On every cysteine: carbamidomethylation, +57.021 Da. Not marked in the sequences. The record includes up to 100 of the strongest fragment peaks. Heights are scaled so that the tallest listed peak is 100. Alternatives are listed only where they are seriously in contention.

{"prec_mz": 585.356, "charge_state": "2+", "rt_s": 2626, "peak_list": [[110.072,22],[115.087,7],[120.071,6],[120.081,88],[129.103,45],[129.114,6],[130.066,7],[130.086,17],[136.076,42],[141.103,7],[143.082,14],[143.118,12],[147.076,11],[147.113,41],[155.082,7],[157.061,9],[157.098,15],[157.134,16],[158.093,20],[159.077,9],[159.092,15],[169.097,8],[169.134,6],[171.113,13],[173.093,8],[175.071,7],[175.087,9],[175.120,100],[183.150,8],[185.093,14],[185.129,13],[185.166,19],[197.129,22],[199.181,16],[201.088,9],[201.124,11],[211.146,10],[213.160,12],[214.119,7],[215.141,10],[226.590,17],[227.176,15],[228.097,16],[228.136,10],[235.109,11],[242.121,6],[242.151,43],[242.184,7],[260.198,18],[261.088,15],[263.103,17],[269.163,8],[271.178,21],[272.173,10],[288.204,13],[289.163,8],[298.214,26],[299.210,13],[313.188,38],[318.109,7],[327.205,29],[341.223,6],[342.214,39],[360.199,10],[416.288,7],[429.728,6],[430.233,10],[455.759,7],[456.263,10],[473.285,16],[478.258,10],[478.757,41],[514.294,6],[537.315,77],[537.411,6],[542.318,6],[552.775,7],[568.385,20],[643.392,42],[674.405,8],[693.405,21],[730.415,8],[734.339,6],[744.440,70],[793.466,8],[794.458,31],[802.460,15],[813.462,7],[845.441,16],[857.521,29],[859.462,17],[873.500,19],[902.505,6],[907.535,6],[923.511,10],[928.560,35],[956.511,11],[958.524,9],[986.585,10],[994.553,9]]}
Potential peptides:
* AAVAITGIIAGGR | 99%
Modified residues: none
Calculated monoisotopic mass: 1168.6928 Da
Intensity explained: 27%
Peak identities: 175.12 (y1), 289.16 (y3), 360.20 (y4), 473.29 (y5), 643.39 (y7), 744.44 (y8), 857.52 (y9), 928.56 (y10), 143.08 (b2), 242.15 (b3), 313.19 (b4), 158.09 (y1-NH3), 456.26 (y5-NH3), 115.09 (a2), 298.21 (IIA internal), 129.11 (R immonium)
Looks chimeric with: SPLAQCLLIR (2+), giving 185.09 (b2), 288.20 (y2), 674.41 (y5), 802.46 (y6), 873.50 (y7), 986.59 (y8)

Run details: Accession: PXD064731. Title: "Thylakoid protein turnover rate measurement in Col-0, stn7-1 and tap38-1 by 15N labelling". Organism of origin: Arabidopsis thaliana. Conditions of this sample: strain: Col-0; genotype: wild type; treatment: 15N metabolic labelling. Cleavage enzyme: trypsin. Fragmentation: HCD; instrument: Orbitrap Exploris 240.